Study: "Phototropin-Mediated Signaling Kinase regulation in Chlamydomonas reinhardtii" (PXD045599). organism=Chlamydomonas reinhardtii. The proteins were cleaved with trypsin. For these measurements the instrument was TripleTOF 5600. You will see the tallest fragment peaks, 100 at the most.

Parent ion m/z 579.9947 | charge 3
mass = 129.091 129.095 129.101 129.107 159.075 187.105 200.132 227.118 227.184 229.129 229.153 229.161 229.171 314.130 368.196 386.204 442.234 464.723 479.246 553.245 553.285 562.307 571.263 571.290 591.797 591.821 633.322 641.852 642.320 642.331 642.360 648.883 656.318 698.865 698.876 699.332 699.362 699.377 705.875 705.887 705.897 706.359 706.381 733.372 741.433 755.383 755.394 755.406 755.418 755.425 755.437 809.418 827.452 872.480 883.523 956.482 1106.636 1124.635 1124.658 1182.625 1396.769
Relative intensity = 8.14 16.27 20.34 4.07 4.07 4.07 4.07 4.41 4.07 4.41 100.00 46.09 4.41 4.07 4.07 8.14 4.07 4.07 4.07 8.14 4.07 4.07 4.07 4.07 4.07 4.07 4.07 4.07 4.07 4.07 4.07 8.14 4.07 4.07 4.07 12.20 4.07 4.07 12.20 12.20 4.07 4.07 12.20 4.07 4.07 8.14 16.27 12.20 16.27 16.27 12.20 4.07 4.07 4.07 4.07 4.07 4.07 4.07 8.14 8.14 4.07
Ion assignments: 159.075 a2; 229.153 y2; 368.196 b4-18; 386.204 b4; 591.821 b11^2+; 699.332 b7; 705.875 b13^2+; 755.406 b14^2+; 809.418 b8-18; 956.482 b9; 1182.625 b11
Peptide matches:
1) GEAKPTDKEIIIDVPL [0.85]
2) something unlisted [0.15]
Mods: none | Elemental formula: C78H132N18O26 | Theoretical neutral mass: 1736.9560 Da | Precursor mass error: +3.6 ppm | Bond coverage: 6 of 15 | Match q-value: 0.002 | Protein's organism: Chlamydomonas reinhardtii | Measured neutral mass: 1736.962 Da